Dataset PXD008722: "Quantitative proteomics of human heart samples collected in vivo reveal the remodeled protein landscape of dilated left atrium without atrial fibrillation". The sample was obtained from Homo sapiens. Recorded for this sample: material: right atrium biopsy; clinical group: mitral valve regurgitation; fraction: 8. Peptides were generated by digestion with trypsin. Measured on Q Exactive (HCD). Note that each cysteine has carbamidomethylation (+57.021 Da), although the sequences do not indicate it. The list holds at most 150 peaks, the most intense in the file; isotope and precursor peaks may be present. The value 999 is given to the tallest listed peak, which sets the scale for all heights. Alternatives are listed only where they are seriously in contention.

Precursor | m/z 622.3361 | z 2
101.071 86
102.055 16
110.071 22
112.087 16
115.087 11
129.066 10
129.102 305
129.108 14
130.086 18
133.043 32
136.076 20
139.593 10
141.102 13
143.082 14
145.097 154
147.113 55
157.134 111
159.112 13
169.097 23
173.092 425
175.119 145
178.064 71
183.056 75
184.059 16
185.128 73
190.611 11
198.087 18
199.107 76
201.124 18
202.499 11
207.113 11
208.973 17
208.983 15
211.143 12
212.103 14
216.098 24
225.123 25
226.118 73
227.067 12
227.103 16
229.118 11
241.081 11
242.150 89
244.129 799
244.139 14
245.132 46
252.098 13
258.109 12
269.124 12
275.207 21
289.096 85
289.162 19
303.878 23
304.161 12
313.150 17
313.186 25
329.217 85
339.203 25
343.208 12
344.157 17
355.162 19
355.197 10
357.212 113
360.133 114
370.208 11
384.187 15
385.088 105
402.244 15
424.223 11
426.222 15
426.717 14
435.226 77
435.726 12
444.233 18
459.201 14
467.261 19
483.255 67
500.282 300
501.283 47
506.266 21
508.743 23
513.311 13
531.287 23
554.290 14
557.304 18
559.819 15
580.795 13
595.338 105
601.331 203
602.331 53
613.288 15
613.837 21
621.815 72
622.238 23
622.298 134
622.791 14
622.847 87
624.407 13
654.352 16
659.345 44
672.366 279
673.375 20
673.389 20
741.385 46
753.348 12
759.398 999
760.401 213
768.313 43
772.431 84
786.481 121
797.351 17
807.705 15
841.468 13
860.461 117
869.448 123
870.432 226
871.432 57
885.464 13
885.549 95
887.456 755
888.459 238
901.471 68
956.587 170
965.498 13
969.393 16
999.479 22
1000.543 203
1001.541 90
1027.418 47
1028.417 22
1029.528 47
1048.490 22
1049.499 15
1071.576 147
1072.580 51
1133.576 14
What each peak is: 175.12 -> y1+ | 304.16 -> y2+ | 500.28 -> y4+ | 601.33 -> y5+ | 672.37 -> y6+ | 759.40 -> y7+ | 887.46 -> y8+ | 444.23 -> y8++ | 1000.54 -> y9+ | 1071.58 -> y10+ | 173.09 -> b2+ | 244.13 -> b3+ | 357.21 -> b4+ | 483.26 -> y4-NH3+ | 654.35 -> y6-H2O+ | 741.39 -> y7-H2O+ | 869.45 -> y8-H2O+ | 870.43 -> y8-NH3+ | 435.23 -> y8-H2O++ | 226.12 -> b3-H2O+ | 339.20 -> b4-H2O+ | 467.26 -> b5-H2O+ | 554.29 -> b6-H2O+ | 145.10 -> a2+ | 329.22 -> a4+ | 115.09 -> int AA-CO | 143.08 -> int AA | 157.13 -> int AL-CO | 185.13 -> int AL | 198.09 -> int QS-H2O | 199.11 -> int TP | 201.12 -> int VE-CO | 216.10 -> int QS | 229.12 -> int VE | 242.15 -> int LQ | 313.19 -> int ALQ | 101.07 -> Q immonium | 102.06 -> E immonium | 112.09 -> R-NH3 immonium | 245.13 -> b3+ 13C | 435.73 -> y8-H2O++ 13C | 501.28 -> y4+ 13C | 602.33 -> y5+ 13C | 673.38 -> y6+ 13C | 760.40 -> y7+ 13C | 871.43 -> y8-NH3+ 13C | 888.46 -> y8+ 13C | 1001.54 -> y9+ 13C | 1072.58 -> y10+ 13C
Proposed peptides:
1. TAALQSATPVER (prob. 0.99)
Modified residues: none | Formula: C52H90N16O19 | Error: +0.7 ppm | Explained intensity: 68% | Cleavages seen: 9 of 11 | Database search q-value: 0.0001 | Taxon: Homo sapiens | Order not shown by the fragments: T1-A2, P9-V10